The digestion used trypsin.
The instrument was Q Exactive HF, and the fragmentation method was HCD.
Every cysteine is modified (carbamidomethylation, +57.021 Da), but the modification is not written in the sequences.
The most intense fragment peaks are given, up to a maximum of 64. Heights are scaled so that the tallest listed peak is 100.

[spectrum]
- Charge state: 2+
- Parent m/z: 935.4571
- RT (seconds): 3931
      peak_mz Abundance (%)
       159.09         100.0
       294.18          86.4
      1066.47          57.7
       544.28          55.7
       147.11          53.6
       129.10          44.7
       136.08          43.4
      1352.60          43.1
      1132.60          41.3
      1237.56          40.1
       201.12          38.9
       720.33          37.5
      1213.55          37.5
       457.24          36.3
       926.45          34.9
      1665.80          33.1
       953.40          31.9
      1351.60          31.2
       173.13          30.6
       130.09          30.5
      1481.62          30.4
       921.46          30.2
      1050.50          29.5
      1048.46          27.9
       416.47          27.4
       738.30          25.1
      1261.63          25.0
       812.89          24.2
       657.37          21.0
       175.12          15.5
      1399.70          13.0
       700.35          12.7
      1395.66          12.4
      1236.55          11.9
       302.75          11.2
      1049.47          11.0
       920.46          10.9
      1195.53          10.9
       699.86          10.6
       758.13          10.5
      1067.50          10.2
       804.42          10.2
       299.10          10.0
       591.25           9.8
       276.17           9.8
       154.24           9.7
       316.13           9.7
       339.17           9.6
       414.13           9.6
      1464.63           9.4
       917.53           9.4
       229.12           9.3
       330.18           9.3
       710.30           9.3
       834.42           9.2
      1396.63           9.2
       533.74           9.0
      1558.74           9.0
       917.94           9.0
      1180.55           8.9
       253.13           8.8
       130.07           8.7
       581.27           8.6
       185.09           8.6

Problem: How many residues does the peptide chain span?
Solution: Residues: 15.

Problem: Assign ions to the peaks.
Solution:
294.18	y2
1066.47	b9
544.28	y4
147.11	y1
129.10	y1-18
136.08	imm Y
1132.60	y9
201.12	a2
1213.55	b10
457.24	y3
926.45	p-18^2+
953.40	b8
130.09	y1-17
1048.46	b9-18
738.30	b6
1261.63	y10
812.89	y13-17^2+
657.37	y5
700.35	y11^2+ 13C
1395.66	b12-18
1049.47	b9-17
1195.53	b10-18
699.86	y11^2+
804.42	y6
591.25	b5-18
276.17	y2-18
339.17	b3-18
917.53	y7
229.12	b2
1396.63	b12-17
533.74	b9^2+
1558.74	b13-18

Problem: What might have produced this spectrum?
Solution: {"EVQDHESQLFLSYFK": "99%"}

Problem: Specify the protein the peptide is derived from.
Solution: Gelsolin (Gel, Q07171), residues 153 to 167.

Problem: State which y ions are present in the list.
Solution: y1, y2, y3, y4, y5, y6, y7, y9, y10 and y11.

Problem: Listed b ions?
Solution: b2, b6, b8, b9 and b10.